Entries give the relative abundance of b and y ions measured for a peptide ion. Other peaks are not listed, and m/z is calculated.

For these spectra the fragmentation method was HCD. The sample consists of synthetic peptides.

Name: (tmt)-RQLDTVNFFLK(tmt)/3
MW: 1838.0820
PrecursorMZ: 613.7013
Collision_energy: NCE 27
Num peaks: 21
257.669 3 b2^2+
318.718 4 y3^2+
371.724 81 b4^2+
376.276 47 y1
392.252 5 y4^2+
422.248 13 b5^2+
449.273 3 y5^2+
471.782 30 b6^2+
489.360 67 y2
528.804 66 b7^2+
602.338 100 b8^2+
636.428 66 y3
675.872 68 b9^2+
732.414 29 b10^2+
783.497 19 y4
843.489 6 b5
897.540 21 y5
942.557 8 b6
1056.600 4 b7
1097.656 19 y7
1203.668 4 b8

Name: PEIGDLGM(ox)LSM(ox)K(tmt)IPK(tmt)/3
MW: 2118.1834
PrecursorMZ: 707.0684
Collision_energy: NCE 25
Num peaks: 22
227.103 74 b2
340.187 25 b3
376.276 19 y1
397.208 5 b4
472.339 10 y4^2+
473.328 100 y2
512.235 27 b5
545.857 5 y5^2+
586.413 5 y3
589.373 21 y6^2+
625.319 16 b6
645.915 18 y7^2+
719.432 11 y8^2+
747.943 78 y9^2+
767.396 17 b12^2+
804.485 42 y10^2+
823.938 80 b13^2+
861.999 19 y11^2+
890.509 78 y12^2+
942.460 5 b9
947.051 64 y13^2+
1011.573 9 y14^2+

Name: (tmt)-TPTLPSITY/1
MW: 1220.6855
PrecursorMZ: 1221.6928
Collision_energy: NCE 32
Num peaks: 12
283.129 3 y2
331.218 49 b1
396.213 1 y3
529.318 55 b3
580.298 25 y5
642.402 100 b4
693.382 6 y6
739.455 2 b5
826.487 25 b6
891.482 13 y8
939.571 20 b7
1040.619 11 b8

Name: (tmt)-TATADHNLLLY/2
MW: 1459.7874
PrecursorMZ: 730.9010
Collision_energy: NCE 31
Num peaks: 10
413.716 20 b6^2+
470.738 100 b7^2+
527.280 72 b8^2+
574.340 1 b4
583.822 24 b9^2+
640.364 3 b10^2+
689.367 12 b5
826.426 5 b6
940.469 2 b7
1053.553 1 b8

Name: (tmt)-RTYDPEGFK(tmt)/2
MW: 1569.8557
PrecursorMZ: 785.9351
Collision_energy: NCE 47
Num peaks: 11
376.276 31 y1
383.208 3 b4^2+
386.271 30 b1
487.319 5 b2
523.344 7 y2
580.366 28 y3
650.382 16 b3
709.408 6 y4
765.409 100 b4
806.461 31 y5
991.505 2 b6

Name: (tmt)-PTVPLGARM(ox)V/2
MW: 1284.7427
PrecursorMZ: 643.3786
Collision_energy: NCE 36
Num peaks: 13
118.086 1 y1
265.122 9 y2
327.223 2 b1
428.271 43 b2
511.321 68 b8^2+
527.339 100 b3
584.839 11 b9^2+
737.476 29 b5
759.418 29 y7
794.497 37 b6
858.487 5 y8
865.534 23 b7
959.534 4 y9

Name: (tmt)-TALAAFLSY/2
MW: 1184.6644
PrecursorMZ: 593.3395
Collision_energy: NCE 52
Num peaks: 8
182.081 22 y1
269.113 5 y2
331.218 19 b1
402.255 49 b2
515.339 83 b3
586.376 100 b4
657.413 30 b5
804.482 1 b6

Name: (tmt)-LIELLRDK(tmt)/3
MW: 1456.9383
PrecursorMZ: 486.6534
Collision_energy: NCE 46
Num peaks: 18
324.206 2 y3^2+
343.254 61 b1
376.276 46 y1
380.748 3 y4^2+
437.290 9 y5^2+
456.338 48 b2
484.329 2 b6^2+
491.303 34 y2
541.842 2 b7^2+
558.353 5 y7^2+
585.381 100 b3
647.404 1 y3
698.465 27 b4
760.488 2 y4
811.549 5 b5
1002.615 2 y6
1082.677 1 b7
1115.699 2 y7

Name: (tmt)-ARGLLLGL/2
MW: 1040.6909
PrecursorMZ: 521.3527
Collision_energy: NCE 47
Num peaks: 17
132.102 96 y1
189.123 96 y2
301.207 28 b1
302.207 4 y3
314.211 100 b4^2+
370.753 92 b5^2+
415.292 40 y4
427.295 28 b6^2+
455.805 12 b7^2+
457.308 20 b2
514.330 28 b3
585.397 28 y6
627.414 76 b4
740.498 64 b5
741.498 8 y7
853.582 8 b6
910.604 8 b7

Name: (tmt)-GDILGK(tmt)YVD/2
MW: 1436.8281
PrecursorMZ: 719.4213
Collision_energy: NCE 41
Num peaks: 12
287.192 5 b1
402.219 100 b2
515.303 39 b3
521.837 31 b6^2+
603.368 22 b7^2+
628.387 31 b4
652.903 6 b8^2+
685.408 20 b5
753.434 9 y4
810.456 24 y5
923.540 13 y6
1036.624 12 y7

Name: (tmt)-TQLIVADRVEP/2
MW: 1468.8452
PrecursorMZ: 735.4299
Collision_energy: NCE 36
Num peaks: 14
116.071 2 y1
331.218 27 b1
459.276 37 b2
500.283 100 y4
572.361 50 b3
615.310 5 y5
685.445 56 b4
686.347 6 y6
784.513 28 b5
855.550 11 b6
898.499 13 y8
970.577 54 b7
1011.583 8 y9
1139.642 8 y10

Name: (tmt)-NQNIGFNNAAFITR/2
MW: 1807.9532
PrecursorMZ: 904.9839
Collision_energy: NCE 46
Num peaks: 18
175.119 78 y1
276.167 14 y2
344.213 85 b1
389.251 10 y3
472.272 56 b2
536.319 7 y4
586.315 100 b3
607.356 7 y5
678.393 5 y6
699.399 35 b4
756.420 44 b5
792.436 8 y7
903.489 14 b6
906.479 5 y8
1017.531 9 b7
1110.569 5 y10
1131.574 4 b8
1202.612 3 b9

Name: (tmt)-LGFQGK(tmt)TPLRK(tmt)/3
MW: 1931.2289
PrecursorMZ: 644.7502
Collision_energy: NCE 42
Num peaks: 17
343.254 51 b1
371.760 8 y4^2+
376.276 100 y1
400.276 33 b2
545.345 18 b6^2+
547.344 19 b3
595.869 16 b7^2+
629.424 9 y7^2+
644.395 71 b8^2+
675.403 15 b4
742.514 19 y4
766.987 9 y9^2+
778.987 15 b10^2+
795.498 47 y10^2+
843.561 20 y5
1257.841 8 y7
1400.867 6 b9

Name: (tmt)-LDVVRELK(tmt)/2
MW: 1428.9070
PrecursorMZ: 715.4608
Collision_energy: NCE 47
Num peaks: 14
343.254 40 b1
376.276 60 y1
458.281 100 b2
486.824 9 y6^2+
489.360 23 y2
557.350 36 b3
618.402 11 y3
656.418 17 b4
774.503 2 y4
812.519 3 b5
941.562 2 b6
972.640 6 y6
1054.646 2 b7
1087.667 2 y7